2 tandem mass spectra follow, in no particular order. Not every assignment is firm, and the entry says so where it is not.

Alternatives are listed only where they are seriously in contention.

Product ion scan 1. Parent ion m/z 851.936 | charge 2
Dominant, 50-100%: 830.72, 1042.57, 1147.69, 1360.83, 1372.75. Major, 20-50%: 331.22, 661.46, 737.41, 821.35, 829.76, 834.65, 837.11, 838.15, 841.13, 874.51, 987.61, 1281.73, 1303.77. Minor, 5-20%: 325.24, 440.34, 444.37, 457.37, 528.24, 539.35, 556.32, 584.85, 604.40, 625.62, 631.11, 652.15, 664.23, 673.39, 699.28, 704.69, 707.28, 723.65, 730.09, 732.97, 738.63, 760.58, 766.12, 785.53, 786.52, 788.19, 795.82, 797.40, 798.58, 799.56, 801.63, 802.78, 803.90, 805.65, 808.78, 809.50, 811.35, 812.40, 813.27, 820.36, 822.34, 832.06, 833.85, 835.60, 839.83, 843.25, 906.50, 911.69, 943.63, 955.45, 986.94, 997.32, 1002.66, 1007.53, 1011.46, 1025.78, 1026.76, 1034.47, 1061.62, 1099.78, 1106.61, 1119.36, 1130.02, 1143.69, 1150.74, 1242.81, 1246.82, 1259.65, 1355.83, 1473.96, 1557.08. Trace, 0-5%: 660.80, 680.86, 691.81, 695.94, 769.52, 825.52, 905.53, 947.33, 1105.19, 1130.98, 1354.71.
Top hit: [+57.0215]-ATLGGVC[+57.0215]LNVGC[+57.0215]IPSK (leaning, 70%)
Peak assignments: 325.24: b3-H2O | 331.22: y3 | 444.37: y4 | 457.37: b5 | 539.35: b6-NH3 | 556.32: b6 | 604.40: y5 | 661.46: y6 | 737.41: y14++ | 760.58: y7 | 788.19: y15++ | 843.25: precursor-H2O++ | 874.51: y8 | 943.63: b9 | 987.61: y9 | 1042.57: b10 | 1099.78: b11 | 1147.69: y10 | 1246.82: y11 | 1259.65: b12 | 1303.77: y12 | 1354.71: b13-H2O | 1355.83: b13-NH3 | 1360.83: y13 | 1372.75: b13 | 1473.96: y14

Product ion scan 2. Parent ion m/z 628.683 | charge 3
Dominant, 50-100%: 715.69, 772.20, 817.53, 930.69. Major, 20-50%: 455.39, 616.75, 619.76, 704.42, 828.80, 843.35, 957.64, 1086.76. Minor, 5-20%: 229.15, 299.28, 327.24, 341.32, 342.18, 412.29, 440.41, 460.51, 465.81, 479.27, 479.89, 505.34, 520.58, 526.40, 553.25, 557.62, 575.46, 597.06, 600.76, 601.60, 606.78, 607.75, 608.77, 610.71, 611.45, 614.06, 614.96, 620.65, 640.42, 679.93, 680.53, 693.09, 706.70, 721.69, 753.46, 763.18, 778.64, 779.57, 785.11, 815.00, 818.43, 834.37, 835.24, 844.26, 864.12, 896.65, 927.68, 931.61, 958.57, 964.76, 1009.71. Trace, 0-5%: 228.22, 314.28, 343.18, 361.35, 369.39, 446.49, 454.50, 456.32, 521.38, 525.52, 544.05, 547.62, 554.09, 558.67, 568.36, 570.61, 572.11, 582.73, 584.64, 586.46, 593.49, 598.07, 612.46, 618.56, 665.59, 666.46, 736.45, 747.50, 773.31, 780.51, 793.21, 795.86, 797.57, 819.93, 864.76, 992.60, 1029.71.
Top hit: [+43.0058]-NAIIATGSRPIELPNFK (fairly confident, 90%)
PTMs: carbamylation on the N-terminus
Formula: C84H138N24O25
Peak assignments: 229.15: b2 | 342.18: b3 | 455.39: b4 | 456.32: b4 M+1 | 479.27: y8++ | 505.34: y4 | 526.40: b5 | 557.62: y9++ | 618.56: y5 | 679.93: y12++ | 706.70: y13-H2O++ | 715.69: y13++ | 747.50: y6 | 753.46: b8-H2O | 763.18: y14-H2O++ | 772.20: y14++ | 828.80: y15++ | 864.12: y16++ | 927.68: b9 | 957.64: y8 | 958.57: y8 M+1

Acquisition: Species of origin: Bacillus subtilis subsp. subtilis str. 168. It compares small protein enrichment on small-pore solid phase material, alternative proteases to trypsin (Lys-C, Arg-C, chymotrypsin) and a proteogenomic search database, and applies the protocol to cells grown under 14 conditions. Recorded for this sample: strain: 168 trp+; material: cells; extract: Lys-C digest; method: LTQ Orbitrap Elite, CID. Peptides were produced with trypsin as the protease. The experiment used CID for fragmentation. Fragments were measured at unit resolution, so match them within 0.5 m/z.